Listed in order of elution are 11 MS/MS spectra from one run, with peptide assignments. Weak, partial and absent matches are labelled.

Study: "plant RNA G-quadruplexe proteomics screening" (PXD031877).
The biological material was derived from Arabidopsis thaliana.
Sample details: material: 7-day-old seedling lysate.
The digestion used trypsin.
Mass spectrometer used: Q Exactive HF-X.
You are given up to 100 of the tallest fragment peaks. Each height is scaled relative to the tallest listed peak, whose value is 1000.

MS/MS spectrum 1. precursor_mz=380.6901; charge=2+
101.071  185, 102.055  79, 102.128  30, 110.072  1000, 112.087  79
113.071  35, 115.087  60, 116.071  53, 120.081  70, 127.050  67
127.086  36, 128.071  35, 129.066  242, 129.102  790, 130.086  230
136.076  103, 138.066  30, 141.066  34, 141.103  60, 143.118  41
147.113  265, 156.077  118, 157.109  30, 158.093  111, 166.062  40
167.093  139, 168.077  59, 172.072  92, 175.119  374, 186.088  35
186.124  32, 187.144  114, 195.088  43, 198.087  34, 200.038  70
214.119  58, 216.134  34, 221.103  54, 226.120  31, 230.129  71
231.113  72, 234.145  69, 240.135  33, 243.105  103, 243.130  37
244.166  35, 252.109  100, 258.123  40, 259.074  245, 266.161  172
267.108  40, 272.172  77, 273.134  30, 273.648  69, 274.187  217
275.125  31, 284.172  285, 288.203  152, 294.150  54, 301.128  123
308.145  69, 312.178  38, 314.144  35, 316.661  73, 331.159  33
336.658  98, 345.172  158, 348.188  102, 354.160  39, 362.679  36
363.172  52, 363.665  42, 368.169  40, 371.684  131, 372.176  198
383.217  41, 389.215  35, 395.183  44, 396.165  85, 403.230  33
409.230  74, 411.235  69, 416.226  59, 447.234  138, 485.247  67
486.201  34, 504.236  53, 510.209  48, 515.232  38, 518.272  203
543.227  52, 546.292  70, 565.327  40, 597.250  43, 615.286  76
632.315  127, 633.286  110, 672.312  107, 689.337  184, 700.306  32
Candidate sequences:
  AGNAYHK, probability 99%
Modified residues: none | Monoisotopic mass: 759.3664 Da | Intensity explained: 52% | Cleavages seen: 6 of 6
Labelled peaks: a2 = 101.071, Imm-H = 110.072, b2 = 129.066, y1-H2O = 129.102, y1-NH3 = 130.086, Imm-Y = 136.076, y1 = 147.113, internal NA-CO = 158.093, internal GN = 172.072, internal NA = 186.088, y2-H2O = 266.161, internal YH-CO = 273.134, y2 = 284.172, internal YH = 301.128, y5-NH3^2+ = 308.145, b4 = 314.144, y5^2+ = 316.661, y6-NH3^2+ = 336.658, y6^2+ = 345.172, prec-H2O^2+ = 371.684, prec-NH3^2+ = 372.176, y3 = 447.234, y4 = 518.272, y5-NH3 = 615.286, y5 = 632.315, y6-NH3 = 672.312, y6 = 689.337

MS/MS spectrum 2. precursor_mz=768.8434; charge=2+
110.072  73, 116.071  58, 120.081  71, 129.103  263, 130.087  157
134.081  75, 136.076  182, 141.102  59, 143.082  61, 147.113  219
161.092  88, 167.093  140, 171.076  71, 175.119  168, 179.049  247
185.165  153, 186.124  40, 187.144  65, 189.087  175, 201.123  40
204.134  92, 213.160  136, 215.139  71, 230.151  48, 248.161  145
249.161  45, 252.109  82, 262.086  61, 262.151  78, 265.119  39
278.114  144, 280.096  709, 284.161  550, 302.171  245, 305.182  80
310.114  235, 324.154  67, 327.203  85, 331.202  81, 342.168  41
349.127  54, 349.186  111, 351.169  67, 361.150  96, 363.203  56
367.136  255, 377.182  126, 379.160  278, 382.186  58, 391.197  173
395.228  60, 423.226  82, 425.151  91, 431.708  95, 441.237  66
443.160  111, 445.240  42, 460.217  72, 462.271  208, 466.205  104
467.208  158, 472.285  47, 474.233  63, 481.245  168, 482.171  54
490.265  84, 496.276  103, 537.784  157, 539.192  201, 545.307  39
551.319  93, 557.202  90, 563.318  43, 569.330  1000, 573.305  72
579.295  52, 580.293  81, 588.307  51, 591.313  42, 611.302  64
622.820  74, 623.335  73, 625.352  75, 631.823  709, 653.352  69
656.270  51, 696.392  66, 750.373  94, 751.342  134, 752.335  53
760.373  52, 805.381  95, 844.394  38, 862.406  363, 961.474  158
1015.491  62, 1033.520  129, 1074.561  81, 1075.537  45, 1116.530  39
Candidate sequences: unidentified

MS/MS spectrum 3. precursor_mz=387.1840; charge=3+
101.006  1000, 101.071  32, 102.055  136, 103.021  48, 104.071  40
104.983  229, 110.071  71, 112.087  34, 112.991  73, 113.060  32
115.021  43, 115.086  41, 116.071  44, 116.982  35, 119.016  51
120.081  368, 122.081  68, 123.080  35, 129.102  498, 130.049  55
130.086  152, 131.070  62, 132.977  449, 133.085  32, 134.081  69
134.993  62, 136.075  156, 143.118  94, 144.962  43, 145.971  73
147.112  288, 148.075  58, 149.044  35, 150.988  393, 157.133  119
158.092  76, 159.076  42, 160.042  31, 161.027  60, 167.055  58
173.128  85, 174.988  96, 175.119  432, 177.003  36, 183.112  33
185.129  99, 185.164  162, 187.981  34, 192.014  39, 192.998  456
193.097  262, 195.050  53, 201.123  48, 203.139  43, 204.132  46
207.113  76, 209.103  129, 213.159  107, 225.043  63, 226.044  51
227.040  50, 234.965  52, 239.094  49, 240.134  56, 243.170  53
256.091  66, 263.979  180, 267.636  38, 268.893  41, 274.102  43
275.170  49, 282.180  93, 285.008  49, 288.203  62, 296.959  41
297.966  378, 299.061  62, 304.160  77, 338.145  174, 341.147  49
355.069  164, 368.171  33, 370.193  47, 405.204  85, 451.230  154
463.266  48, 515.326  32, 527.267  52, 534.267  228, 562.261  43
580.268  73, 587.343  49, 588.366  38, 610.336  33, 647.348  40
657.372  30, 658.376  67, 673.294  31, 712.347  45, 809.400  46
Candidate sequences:
  AHELEEFER, probability 99%
Modified residues: none | Monoisotopic mass: 1158.5306 Da | Intensity explained: 17% | Cleavages seen: 6 of 8
Labelled peaks: Imm-E = 102.055, Imm-H = 110.071, Imm-R-NH3 = 112.087, Imm-F = 120.081, y1-NH3 = 158.092, y1 = 175.119, b2 = 209.103, y2 = 304.160, b3 = 338.145, b4 = 451.230, b5-H2O = 562.261, b5 = 580.268

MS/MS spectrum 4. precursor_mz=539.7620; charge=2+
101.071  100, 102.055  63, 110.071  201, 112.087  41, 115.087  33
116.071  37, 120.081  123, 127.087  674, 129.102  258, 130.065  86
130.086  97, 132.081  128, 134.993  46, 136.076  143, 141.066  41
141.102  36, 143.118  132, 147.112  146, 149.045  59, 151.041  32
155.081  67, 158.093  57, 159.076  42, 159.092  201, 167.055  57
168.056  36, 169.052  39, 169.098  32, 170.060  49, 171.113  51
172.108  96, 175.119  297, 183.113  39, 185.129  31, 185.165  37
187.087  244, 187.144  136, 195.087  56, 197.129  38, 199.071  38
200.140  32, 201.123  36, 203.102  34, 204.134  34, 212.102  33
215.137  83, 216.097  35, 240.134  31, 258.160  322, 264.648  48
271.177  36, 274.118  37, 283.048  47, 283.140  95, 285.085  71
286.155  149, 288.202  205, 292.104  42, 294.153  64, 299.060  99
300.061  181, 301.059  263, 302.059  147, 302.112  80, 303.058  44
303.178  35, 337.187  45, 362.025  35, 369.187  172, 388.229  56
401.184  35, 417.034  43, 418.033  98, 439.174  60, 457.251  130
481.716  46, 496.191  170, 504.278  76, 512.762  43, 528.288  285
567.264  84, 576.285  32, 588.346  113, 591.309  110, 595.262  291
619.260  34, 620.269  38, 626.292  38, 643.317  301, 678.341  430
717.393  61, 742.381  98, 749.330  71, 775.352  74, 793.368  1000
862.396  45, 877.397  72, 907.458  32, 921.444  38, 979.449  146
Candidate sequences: unidentified

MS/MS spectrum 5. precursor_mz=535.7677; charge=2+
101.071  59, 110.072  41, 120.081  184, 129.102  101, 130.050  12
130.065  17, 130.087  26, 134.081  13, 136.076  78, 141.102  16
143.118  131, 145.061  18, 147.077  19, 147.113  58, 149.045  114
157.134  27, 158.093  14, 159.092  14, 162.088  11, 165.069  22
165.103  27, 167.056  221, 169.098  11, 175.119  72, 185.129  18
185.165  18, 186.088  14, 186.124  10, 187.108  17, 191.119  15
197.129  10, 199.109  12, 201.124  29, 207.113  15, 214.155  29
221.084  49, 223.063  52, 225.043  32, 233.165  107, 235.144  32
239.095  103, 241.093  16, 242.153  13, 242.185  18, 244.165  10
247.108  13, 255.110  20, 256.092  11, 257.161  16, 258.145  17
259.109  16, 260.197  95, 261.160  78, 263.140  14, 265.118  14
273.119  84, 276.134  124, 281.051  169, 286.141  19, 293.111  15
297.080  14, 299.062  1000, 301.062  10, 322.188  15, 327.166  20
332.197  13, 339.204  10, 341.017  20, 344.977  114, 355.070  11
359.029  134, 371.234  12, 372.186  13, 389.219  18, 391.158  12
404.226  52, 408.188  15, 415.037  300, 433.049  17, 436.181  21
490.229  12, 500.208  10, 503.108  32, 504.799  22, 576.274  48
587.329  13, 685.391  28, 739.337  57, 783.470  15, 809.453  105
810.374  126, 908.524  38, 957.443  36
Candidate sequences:
  IFAYGDTQR, probability 90%
Modified residues: none | Monoisotopic mass: 1069.5193 Da | Intensity explained: 19% | Cleavages seen: 6 of 8
Labelled peaks: Imm-Q = 101.071, Imm-F = 120.081, Imm-Y = 136.076, y1-NH3 = 158.093, y1 = 175.119, a2 = 233.165, b2 = 261.160, b3 = 332.197, y3 = 404.226, y5 = 576.274, y6 = 739.337, y7 = 810.374, y8 = 957.443

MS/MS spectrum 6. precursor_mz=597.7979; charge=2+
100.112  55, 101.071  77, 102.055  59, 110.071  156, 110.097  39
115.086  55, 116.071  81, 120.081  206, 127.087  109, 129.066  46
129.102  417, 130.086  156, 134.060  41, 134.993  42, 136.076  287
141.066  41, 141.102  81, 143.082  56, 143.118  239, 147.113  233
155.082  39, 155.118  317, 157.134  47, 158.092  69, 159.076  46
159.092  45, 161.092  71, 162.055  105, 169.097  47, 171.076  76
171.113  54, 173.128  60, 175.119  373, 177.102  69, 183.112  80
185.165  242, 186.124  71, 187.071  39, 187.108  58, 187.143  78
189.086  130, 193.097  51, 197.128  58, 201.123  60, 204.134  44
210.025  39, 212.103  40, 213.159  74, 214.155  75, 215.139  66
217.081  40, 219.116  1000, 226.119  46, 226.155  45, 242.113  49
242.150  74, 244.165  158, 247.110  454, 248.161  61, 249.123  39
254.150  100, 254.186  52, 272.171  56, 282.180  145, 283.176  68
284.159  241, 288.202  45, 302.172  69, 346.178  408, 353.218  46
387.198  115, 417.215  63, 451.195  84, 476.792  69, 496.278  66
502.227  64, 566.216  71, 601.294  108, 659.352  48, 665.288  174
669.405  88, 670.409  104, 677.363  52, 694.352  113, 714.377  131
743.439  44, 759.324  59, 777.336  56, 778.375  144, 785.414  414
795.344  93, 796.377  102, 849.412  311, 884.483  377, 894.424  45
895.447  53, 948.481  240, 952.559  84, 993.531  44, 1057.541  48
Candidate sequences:
  M[Oxidation]VVALVDM[Oxidation]ER, probability 99%
Modified residues: oxidation on M1 and oxidation on M8 | Monoisotopic mass: 1193.5784 Da | Intensity explained: 41% | Cleavages seen: 6 of 9
Labelled peaks: Imm-E = 102.055, y1-NH3 = 158.092, y1 = 175.119, b2-CH4SO = 183.112, a2 = 219.116, b2 = 247.110, b3-CH4SO = 282.180, b3 = 346.178, b4-CH4SO = 353.218, y3-CH4SO = 387.198, b4 = 417.215, y3 = 451.195, y4-CH4SO = 502.227, y5-CH4SO = 601.294, y5 = 665.288, y6-CH4SO = 714.377, y6 = 778.375, y7-CH4SO = 785.414, y7 = 849.412, y8-CH4SO = 884.483, y8 = 948.481

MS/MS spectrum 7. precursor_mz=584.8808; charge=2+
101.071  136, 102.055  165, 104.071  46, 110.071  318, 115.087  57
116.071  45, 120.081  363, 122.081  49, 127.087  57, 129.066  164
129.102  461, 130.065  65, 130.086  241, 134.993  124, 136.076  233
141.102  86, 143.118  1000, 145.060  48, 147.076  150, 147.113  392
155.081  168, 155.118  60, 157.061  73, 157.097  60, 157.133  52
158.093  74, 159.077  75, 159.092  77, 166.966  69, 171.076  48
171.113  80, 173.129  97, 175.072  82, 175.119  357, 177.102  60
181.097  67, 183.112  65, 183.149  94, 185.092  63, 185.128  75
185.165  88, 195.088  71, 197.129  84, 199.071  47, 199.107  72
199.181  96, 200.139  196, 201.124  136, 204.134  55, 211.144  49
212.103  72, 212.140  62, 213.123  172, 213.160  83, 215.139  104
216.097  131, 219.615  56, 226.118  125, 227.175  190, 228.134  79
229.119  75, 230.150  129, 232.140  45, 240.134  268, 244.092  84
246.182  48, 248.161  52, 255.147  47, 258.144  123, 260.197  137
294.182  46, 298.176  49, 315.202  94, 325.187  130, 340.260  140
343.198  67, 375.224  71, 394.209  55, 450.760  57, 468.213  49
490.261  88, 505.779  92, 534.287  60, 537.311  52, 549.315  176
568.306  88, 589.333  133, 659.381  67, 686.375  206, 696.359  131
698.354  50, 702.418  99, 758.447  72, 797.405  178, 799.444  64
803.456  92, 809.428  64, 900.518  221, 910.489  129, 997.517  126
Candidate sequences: not identified

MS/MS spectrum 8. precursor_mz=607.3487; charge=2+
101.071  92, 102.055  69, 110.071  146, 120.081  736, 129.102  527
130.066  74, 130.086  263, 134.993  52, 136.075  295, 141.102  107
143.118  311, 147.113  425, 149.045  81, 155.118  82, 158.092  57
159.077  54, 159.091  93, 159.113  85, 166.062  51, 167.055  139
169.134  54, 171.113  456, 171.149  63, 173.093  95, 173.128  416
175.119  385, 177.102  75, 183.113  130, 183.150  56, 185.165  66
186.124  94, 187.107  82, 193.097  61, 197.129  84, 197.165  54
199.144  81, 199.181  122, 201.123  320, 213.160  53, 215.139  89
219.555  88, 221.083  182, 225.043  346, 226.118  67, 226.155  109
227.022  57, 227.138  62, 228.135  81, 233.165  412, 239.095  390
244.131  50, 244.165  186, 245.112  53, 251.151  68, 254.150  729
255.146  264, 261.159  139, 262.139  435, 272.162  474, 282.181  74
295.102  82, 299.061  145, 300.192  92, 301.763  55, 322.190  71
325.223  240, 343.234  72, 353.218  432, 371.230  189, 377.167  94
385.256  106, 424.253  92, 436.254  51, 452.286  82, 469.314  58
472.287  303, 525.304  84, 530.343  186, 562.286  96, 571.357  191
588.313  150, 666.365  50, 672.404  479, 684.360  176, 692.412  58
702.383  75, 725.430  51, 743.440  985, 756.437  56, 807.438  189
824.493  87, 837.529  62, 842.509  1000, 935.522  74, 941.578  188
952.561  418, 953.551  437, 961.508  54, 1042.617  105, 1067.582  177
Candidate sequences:
  FILRPPLDDK, probability 95%
Modified residues: none | Monoisotopic mass: 1212.6867 Da | Intensity explained: 26% | Cleavages seen: 5 of 9
Labelled peaks: Imm-F = 120.081, y1-H2O = 129.102, y1-NH3 = 130.086, y1 = 147.113, a2 = 233.165, y2-H2O = 244.131, y2-NH3 = 245.112, b2 = 261.159, y2 = 262.139, y3 = 377.167, y9-NH3^2+ = 525.304, b4 = 530.343, y6 = 684.360, b7 = 837.529, b8-NH3 = 935.522, b8 = 952.561, y8 = 953.551, b9 = 1067.582

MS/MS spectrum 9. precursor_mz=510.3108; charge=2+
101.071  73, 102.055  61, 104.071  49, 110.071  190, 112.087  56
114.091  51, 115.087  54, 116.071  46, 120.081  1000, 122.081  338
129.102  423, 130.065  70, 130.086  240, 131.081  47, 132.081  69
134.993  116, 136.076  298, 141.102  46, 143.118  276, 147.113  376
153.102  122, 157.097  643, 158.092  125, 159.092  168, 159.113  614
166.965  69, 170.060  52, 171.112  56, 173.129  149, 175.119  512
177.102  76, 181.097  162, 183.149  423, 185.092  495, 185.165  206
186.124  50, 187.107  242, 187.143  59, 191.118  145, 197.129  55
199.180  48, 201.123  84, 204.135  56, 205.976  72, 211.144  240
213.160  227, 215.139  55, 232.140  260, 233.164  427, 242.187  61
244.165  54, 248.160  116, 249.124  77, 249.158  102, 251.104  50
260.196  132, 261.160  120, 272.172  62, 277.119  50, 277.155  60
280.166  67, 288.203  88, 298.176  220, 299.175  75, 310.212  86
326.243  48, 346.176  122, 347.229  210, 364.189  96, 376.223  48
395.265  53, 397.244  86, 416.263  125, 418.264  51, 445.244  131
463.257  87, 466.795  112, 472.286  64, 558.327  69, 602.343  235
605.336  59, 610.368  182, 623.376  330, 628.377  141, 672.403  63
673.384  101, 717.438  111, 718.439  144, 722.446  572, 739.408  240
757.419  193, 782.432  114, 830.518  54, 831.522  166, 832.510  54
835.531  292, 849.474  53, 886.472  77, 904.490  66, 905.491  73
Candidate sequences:
  SPIVIYSIK, probability 99%
Modified residues: none | Monoisotopic mass: 1018.6063 Da | Intensity explained: 33% | Cleavages seen: 7 of 8
Labelled peaks: y1-H2O = 129.102, y1-NH3 = 130.086, Imm-Y = 136.076, y1 = 147.113, a2 = 157.097, b2 = 185.092, y2-H2O = 242.187, y2 = 260.196, b3-H2O = 280.166, b3 = 298.176, internal PIV = 310.212, internal IVI = 326.243, internal IYS-H2O = 346.176, y3 = 347.229, internal IYS = 364.189, internal VIY = 376.223, b4 = 397.244, y7^2+ = 418.264, internal VIYS = 463.257, y8^2+ = 466.795, y5 = 623.376, b6 = 673.384, y6 = 722.446, y7 = 835.531

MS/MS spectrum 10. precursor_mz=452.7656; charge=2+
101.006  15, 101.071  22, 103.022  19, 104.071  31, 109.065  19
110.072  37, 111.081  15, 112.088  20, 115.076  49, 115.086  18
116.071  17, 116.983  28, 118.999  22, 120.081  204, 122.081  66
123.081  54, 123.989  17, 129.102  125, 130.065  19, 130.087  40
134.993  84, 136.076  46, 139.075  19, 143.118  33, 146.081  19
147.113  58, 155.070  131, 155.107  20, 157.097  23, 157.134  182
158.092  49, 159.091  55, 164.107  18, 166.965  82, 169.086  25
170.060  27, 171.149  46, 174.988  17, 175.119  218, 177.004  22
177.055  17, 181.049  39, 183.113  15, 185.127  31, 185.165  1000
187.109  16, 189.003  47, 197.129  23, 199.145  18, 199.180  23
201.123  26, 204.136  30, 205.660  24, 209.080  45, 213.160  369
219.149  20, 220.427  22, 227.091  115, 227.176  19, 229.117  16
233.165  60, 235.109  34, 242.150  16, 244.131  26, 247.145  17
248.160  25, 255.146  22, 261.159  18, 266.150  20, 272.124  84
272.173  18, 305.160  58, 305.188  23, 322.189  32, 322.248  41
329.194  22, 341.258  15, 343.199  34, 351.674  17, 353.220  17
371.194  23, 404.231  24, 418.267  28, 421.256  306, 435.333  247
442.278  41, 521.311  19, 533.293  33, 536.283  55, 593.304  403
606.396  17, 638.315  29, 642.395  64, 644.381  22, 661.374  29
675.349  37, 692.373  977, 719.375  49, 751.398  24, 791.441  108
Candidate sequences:
  LVVGDVFR, probability 99%
Modified residues: none | Monoisotopic mass: 903.5178 Da | Intensity explained: 60% | Cleavages seen: 7 of 7
Labelled peaks: Imm-R-NH3 = 112.088, Imm-F = 120.081, internal VG-CO = 129.102, internal VG = 157.097, y1-NH3 = 158.092, internal VV-CO = 171.149, y1 = 175.119, a2 = 185.165, internal VV = 199.145, b2 = 213.160, internal VF-CO = 219.149, internal VF = 247.145, internal VGD = 272.124, y2-NH3 = 305.160, y2 = 322.189, internal VVGD = 371.194, y3-NH3 = 404.231, y3 = 421.256, y4 = 536.283, y5 = 593.304, y6-NH3 = 675.349, y6 = 692.373, y7 = 791.441

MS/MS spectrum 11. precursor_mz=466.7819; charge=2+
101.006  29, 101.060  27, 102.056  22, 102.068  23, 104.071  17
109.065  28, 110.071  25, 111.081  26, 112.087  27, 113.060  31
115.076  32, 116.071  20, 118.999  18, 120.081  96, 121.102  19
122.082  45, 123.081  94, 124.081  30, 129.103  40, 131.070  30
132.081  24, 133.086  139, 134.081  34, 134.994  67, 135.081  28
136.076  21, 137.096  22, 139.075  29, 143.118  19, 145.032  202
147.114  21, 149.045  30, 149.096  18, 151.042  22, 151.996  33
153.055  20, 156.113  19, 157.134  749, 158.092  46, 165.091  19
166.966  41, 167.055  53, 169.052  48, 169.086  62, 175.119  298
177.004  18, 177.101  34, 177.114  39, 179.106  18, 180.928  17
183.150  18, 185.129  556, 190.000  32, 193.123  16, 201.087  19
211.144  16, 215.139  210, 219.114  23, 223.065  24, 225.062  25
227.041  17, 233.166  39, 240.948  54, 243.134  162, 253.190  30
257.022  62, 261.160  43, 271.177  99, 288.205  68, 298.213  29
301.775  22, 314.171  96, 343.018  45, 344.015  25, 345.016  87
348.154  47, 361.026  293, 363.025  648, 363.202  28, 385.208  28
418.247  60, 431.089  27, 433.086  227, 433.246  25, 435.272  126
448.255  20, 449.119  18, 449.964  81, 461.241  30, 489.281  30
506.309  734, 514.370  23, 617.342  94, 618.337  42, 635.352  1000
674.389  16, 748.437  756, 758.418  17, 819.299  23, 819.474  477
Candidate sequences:
  LAIEAFLR, probability 98%
Modified residues: none | Monoisotopic mass: 931.5491 Da | Intensity explained: 62% | Cleavages seen: 7 of 7
Labelled peaks: Imm-E = 102.056, Imm-R-NH3 = 112.087, Imm-F = 120.081, a2 = 157.134, y1-NH3 = 158.092, y1 = 175.119, b2 = 185.129, internal EA = 201.087, internal IE-CO = 215.139, internal AF = 219.114, internal FL-CO = 233.166, internal IE = 243.134, internal FL = 261.160, y2-NH3 = 271.177, y2 = 288.205, b3 = 298.213, internal AIE = 314.171, internal EAF = 348.154, internal AIEA = 385.208, y3-NH3 = 418.247, y3 = 435.272, internal IEAF = 461.241, y4-NH3 = 489.281, y4 = 506.309, y5-H2O = 617.342, y5 = 635.352, y6 = 748.437, y7 = 819.474